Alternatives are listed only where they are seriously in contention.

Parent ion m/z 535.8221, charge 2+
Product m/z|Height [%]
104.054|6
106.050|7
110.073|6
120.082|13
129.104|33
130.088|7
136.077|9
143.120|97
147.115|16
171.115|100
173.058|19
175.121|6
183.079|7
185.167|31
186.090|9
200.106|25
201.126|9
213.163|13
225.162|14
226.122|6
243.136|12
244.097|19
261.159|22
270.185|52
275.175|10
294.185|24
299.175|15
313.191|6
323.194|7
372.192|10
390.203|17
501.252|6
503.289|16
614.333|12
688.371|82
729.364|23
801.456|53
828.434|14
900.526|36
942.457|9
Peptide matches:
  AVVLGQLENK (firm)
PTMs: none
Molecular formula: C47H83N13O15
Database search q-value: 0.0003
Protein: CCA-adding enzyme (cca, A0ABM9V190)
Protein positions: 377-386
Ion assignments: 129.104 y1-H2O+, 130.088 y1-NH3+, 143.120 a2+, 147.115 y1+, 171.115 b2+, 185.167 internal VL-CO, 186.090 internal GQ, 213.163 internal VL, 243.136 internal LE, 244.097 internal EN, 261.159 y2+, 270.185 b3+, 299.175 internal LGQ, 372.192 y3-H2O+, 390.203 y3+, 503.289 y4+, 688.371 y6+, 801.456 y7+, 900.526 y8+

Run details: Sample details: material: bacterial cells; medium: meat simulation medium; time: exponential growth phase. Protease used: trypsin. The instrument was Q Exactive HF-X, and the fragmentation method was HCD.